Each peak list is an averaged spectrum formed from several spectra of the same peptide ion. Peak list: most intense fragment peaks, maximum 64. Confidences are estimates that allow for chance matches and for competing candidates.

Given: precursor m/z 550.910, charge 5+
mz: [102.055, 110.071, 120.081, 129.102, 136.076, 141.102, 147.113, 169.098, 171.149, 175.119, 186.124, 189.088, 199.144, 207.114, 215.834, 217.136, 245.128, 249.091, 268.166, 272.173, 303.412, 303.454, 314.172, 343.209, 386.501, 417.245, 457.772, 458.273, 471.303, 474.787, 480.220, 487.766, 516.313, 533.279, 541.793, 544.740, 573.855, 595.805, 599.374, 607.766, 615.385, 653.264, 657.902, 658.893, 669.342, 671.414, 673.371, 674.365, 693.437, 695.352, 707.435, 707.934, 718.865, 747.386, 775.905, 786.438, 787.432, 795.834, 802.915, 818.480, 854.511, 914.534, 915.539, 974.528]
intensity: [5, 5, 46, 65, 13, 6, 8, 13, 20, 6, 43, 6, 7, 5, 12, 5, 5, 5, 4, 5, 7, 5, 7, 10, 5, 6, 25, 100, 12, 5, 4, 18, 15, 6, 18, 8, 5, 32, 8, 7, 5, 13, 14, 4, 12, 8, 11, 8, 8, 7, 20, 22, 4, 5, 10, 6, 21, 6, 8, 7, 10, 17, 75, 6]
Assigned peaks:
175.119  y1+
343.209  y3+
471.303  y4+
673.371  y6+
786.438  y7+
974.528  y9+
487.766  y9++
595.805  y11++
669.342  y12++
718.865  y13++
802.915  y15++
199.144  b2+
314.172  b3+
573.855  b10++
657.902  b12++
707.435  b13++
171.149  a2+
268.166  int. PAV
102.055  immonium E
110.071  immonium H
120.081  immonium F
674.365  y6+ isotope
707.934  b13++ isotope
Candidate peptides:
  VVDIVKKNHIPAVFSESTISDKPAR | confident
PTMs: none
Formula: C123H204N34O37
Calculated monoisotopic mass: 2749.5127 Da
Bonds covered: 12 of 24

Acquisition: The analysed material came from Escherichia coli. Ion dissociation was performed by HCD.